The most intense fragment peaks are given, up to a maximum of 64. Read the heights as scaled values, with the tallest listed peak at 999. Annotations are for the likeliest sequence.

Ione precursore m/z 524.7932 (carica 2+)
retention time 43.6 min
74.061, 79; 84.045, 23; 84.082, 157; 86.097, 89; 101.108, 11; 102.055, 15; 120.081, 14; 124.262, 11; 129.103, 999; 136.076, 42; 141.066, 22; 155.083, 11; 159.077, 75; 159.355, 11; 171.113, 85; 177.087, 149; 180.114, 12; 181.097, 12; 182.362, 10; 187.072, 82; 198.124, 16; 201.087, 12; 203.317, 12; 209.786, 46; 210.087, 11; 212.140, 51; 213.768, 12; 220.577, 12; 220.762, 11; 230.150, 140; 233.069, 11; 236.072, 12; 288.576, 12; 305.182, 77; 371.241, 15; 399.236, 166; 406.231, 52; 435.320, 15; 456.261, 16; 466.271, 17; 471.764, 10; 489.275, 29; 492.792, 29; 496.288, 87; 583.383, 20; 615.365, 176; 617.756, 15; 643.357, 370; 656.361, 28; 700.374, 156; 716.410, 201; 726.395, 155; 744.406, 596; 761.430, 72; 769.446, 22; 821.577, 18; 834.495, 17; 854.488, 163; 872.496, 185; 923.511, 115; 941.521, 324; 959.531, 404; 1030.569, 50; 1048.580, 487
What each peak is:
y2	177.087
y3	305.182
y4	406.231
b3	399.236
b4	496.288
b5	643.357
b6	744.406
b7	872.496
b8	959.531
y2-H2O	159.077
b6-H2O	726.395
b7-H2O	854.488
b8-H2O	941.521
a3	371.241
a5	615.365
a6	716.410
prec	1048.580
internal TK-H2O	212.140
internal TK	230.150
immonium T	74.061
immonium E-H2O	84.045
immonium K-NH3	84.082
immonium L/I	86.097
immonium K	101.108
immonium E	102.055
immonium F	120.081
Putative peptide: RELPFTKSA, probability 99%
Molecular formula: C47H77N13O14 | Precursor error: +0.5 ppm | Bond coverage: 6 of 8 | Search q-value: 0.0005 | Protein match: YTH domain-containing protein 1 (YTHDC1, Q96MU7) | Residues: 451-459 | Neutral mass: 1047.572 Da

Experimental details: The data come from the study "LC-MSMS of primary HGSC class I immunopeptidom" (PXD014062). Sample source (organism): Homo sapiens. Experimental condition: material: ovarian tumor tissue; clinical group: high-grade serous ovarian carcinoma; extract: MHC class I immunoprecipitated peptides (W6/32). Sample preparation did not include digestion with a protease. Mass spectrometer used: Q Exactive HF.